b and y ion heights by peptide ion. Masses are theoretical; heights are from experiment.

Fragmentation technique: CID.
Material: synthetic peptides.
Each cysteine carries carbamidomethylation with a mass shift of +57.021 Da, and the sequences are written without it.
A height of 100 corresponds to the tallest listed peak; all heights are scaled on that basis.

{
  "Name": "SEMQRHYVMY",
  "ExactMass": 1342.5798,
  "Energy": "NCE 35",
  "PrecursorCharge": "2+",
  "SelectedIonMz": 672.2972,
  "mz_array": [182.081,217.082,313.122,316.645,348.122,385.174,412.190,434.710,466.706,476.181,498.740,516.240,564.260,575.253,581.760,628.781,632.282,712.312,769.341,868.413,932.404,996.472,1031.473,1127.512,1162.513],
  "intensity_array": [1,1,9,1,1,3,1,1,38,1,1,100,11,1,70,1,4,2,13,3,13,2,21,1,1],
  "assignment": ["y1","b2","y2","b5++","b3","b6++","y3","y6++","b7++","b4","y7++","b8++","y8++","y4","b9++","y9++","b5","y5","b6","y6","b7","y7","b8","y8","b9"]
}

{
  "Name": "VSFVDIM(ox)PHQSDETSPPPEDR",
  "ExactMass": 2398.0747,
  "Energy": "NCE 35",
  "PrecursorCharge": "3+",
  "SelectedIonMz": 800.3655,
  "mz_array": [258.624,290.146,307.151,334.176,355.677,399.193,419.188,433.245,514.238,516.241,521.755,548.271,585.784,613.294,615.268,629.300,661.356,686.814,710.347,747.826,751.335,797.379,808.391,845.375,869.870,893.901,898.427,905.444,926.413,942.428,983.926,1027.469,1042.503,1055.475,1142.496,1170.561,1229.528,1257.593,1357.587,1372.620,1501.663,1591.698,1602.710,1689.742,1786.795],
  "intensity_array": [1,4,3,5,30,3,1,6,1,8,1,8,1,20,3,1,10,5,91,6,7,1,6,29,39,4,10,1,34,3,100,6,2,3,3,2,2,1,3,1,2,1,1,7,1],
  "assignment": ["y4++","y2","y5++","b3","y6++","y7++","y3","b4","y9++","y4","b9++","b5","b10++","y5","y11++","b11++","b6","b12++","y6","y13++","b13++","y7","b7","b15++","y15++","b16++","y8","b8","y16++","b17++","y17++","y9","b9","b19++","y10","b10","y11","b11","y12","b12","b13","y14","b14","b15","b16"]
}

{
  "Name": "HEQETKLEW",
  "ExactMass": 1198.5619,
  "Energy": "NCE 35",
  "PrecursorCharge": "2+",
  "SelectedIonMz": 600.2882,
  "mz_array": [205.097,262.609,267.109,288.163,313.132,334.140,377.180,395.167,433.722,447.224,467.237,498.243,524.210,531.759,575.319,625.258,676.366,753.353,805.409,866.437,933.468,995.479,1062.510],
  "intensity_array": [16,1,40,1,1,6,17,6,14,5,2,100,28,5,10,23,22,39,13,26,31,23,23],
  "assignment": ["y1","b4++","b2","y4++","b5++","y2","b6++","b3","b7++","y3","y7++","b8++","b4","y8++","y4","b5","y5","b6","y6","b7","y7","b8","y8"]
}

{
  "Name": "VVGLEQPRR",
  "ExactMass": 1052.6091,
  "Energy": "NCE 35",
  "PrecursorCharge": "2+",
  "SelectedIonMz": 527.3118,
  "mz_array": [175.119,199.144,256.166,278.669,331.220,343.191,369.250,399.733,428.243,428.273,440.256,477.778,498.292,556.331,626.351,685.374,723.404,798.458,855.480,879.505,954.548],
  "intensity_array": [32,18,27,35,4,61,9,32,100,100,31,58,19,52,9,17,1,4,30,68,2],
  "assignment": ["y1","b2","b3","y4++","y2","y5++","b4","y6++","y7++","y3","b8++","y8++","b5","y4","b6","y5","b7","y6","y7","b8","y8"]
}

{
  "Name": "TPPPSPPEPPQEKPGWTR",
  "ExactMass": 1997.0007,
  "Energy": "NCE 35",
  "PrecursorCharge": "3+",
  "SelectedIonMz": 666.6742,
  "mz_array": [199.108,260.137,276.167,296.160,308.664,372.711,393.213,437.233,462.246,480.245,501.262,519.267,549.788,577.298,598.315,616.320,674.351,691.851,711.362,740.378,744.415,759.889,768.888,803.393,803.405,851.931,873.458,900.446,900.457,948.984,997.499,1001.516,1098.569,1125.557,1195.622,1254.600,1324.664,1382.695,1421.717],
  "intensity_array": [1,1,1,1,1,2,1,1,1,2,1,1,1,1,31,7,1,1,2,1,1,15,1,19,19,22,1,100,100,1,1,1,1,1,1,1,1,1,1],
  "assignment": ["b2","y4++","y2","b3","y5++","y6++","b4","y7++","y3","b5","y8++","y4","y9++","b6","y10++","y5","b7","b13++","y12++","b14++","y6","y13++","b15++","b8","y14++","y15++","y7","b9","y16++","y17++","b10","y8","y9","b11","y10","b12","y11","b13","y12"]
}

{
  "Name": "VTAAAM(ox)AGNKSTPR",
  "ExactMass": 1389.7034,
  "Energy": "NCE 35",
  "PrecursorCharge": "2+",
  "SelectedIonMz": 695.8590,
  "mz_array": [201.123,272.160,272.172,343.198,373.219,380.209,414.235,460.251,466.237,489.245,524.764,560.277,560.282,561.270,588.346,595.801,632.307,646.325,689.329,702.389,759.411,803.372,830.448,931.467,977.483,1018.499,1048.520,1119.546,1119.557,1190.595,1216.599],
  "intensity_array": [6,43,43,12,37,8,13,100,4,7,44,40,40,29,31,65,52,66,14,17,85,15,80,21,85,20,39,53,53,7,4],
  "assignment": ["b2","b3","y2","b4","y3","y7++","b5","y4","b10++","y9++","y10++","b12++","y11++","b6","y5","y12++","b7","y13++","b8","y6","y7","b9","y8","b10","y9","b11","y10","b12","y11","y12","b13"]
}

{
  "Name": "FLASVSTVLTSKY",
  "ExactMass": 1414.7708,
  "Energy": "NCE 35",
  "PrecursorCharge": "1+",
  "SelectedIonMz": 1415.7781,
  "mz_array": [397.208,419.229,498.256,518.297,605.329,611.340,706.377,710.408,805.445,811.456,898.488,918.529,997.556,1019.577,1084.589,1106.609,1155.626,1234.704,1268.710],
  "intensity_array": [2,3,10,14,13,75,11,36,30,44,100,25,24,27,46,18,41,51,4],
  "assignment": ["y3","b4","y4","b5","b6","y5","b7","y6","b8","y7","y8","b9","y9","b10","y10","b11","y11","b12","y12"]
}

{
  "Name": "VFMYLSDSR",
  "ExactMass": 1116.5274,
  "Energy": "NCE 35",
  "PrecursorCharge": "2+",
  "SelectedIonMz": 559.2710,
  "mz_array": [175.119,232.609,247.144,262.151,289.151,377.178,378.185,436.203,464.210,509.737,541.248,577.294,654.332,740.357,741.364,856.391,871.398,943.423,1018.466],
  "intensity_array": [6,1,56,17,1,14,18,20,52,12,98,39,27,63,27,18,100,3,4],
  "assignment": ["y1","y4++","b2","y2","y5++","y3","b3","y7++","y4","y8++","b4","y5","b5","y6","b6","b7","y7","b8","y8"]
}

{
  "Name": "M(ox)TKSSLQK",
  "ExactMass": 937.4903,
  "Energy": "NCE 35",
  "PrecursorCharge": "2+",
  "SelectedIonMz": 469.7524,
  "mz_array": [147.113,232.612,238.147,249.090,275.171,276.128,281.663,345.711,377.185,388.255,396.235,396.700,464.217,475.287,551.249,562.320,664.333,690.414,791.462,792.392],
  "intensity_array": [29,2,1,26,13,29,2,20,8,17,29,29,18,8,10,100,38,52,35,79],
  "assignment": ["y1","b4++","y4++","b2","y2","b5++","y5++","y6++","b3","y3","y7++","b7++","b4","y4","b5","y5","b6","y6","y7","b7"]
}

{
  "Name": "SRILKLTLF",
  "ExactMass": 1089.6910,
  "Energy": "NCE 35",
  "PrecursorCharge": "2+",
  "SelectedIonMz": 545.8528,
  "mz_array": [166.086,244.140,279.170,299.705,311.202,356.247,357.224,367.744,380.218,406.771,424.286,463.313,470.309,493.302,502.337,598.404,621.397,711.488,734.481,812.535,847.565,925.619],
  "intensity_array": [32,9,41,2,6,23,10,1,16,13,3,87,100,8,8,42,7,65,1,33,5,30],
  "assignment": ["y1","b2","y2","b5++","y5++","b6++","b3","y6++","y3","b7++","y7++","b8++","b4","y4","y8++","b5","y5","b6","y6","b7","y7","b8"]
}

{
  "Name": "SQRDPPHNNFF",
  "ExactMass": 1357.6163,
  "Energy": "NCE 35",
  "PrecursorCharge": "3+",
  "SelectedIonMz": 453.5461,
  "mz_array": [166.086,216.098,244.117,292.643,313.155,339.653,341.169,372.199,388.180,427.198,436.706,466.720,487.226,494.220,523.742,572.270,584.279,597.276,636.299,678.299,681.331,775.352,818.390,872.405,932.433],
  "intensity_array": [11,1,3,1,1,1,1,1,1,2,5,1,4,1,7,1,1,100,1,1,1,1,1,1,1],
  "assignment": ["y1","b2","b4++","b5++","y2","y5++","b6++","b3","y6++","y3","y7++","b8++","b4","y8++","b9++","y9++","b5","b10++","y10++","y5","b6","y6","b7","y7","b8"]
}

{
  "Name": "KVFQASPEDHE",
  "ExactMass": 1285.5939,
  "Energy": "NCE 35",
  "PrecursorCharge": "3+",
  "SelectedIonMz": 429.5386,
  "mz_array": [143.063,148.060,228.171,252.152,265.098,285.119,287.671,313.624,331.187,357.140,375.239,379.713,392.659,400.146,444.235,456.688,503.298,530.223,570.278,574.335,579.757,626.242,661.367,713.274,758.420,784.311,912.369],
  "intensity_array": [1,3,1,4,1,1,10,70,96,11,3,1,3,2,1,1,8,5,10,27,13,100,23,5,1,1,1],
  "assignment": ["y2++","y1","b2","b4++","y4++","y2","b5++","y5++","b6++","y6++","b3","b7++","y7++","y3","b8++","y8++","b4","y9++","b10++","b5","y10++","y5","b6","y6","b7","y7","y8"]
}